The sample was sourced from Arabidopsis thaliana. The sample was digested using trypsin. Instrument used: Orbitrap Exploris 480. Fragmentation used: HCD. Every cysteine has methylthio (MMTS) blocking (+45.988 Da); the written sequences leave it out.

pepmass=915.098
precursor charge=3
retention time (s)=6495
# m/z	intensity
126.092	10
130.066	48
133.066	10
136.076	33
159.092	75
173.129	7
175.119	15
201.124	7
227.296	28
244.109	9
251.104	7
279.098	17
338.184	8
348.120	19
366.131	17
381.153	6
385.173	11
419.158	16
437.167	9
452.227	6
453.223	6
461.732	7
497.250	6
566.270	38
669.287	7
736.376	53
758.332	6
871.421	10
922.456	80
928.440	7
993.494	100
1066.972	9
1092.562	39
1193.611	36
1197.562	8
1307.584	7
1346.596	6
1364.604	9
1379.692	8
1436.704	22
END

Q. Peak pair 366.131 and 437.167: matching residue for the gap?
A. Taking the difference yields 71.036, in agreement with alanine (A), residue mass 71.037.

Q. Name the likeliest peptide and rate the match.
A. YDSAPATDGSGTALGWTVAWK(ac)NNYR (high)

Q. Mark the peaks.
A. immonium K(ac)-NH3 (126.092), immonium Y (136.076), immonium W (159.092), TV-CO internal (173.129), y1 (175.119), TV internal (201.124), GW internal (244.109), a2 (251.104), b2 (279.098), y2 (338.184), b3-H2O (348.120), b3 (366.131), PATD internal (385.173), b4-H2O (419.158), b4 (437.167), y3 (452.227), y6-NH3^2 (453.223), y6^2 (461.732), y7^2 (497.250), y4 (566.270), y5 (736.376), y6 (922.456), y7 (993.494), y8 (1092.562), y9 (1193.611), b14 (1307.584), b15-H2O (1346.596), b15 (1364.604), y10 (1379.692), y11 (1436.704)

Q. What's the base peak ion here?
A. The m/z 993.494 peak is y7, meaning the last 7 residues (AWKNNYR), charge 1+.

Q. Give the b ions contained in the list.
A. b2, b3, b4, b14 and b15.

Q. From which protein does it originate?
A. Streptavidin (P22629, Streptomyces avidinii), residues 84 to 108.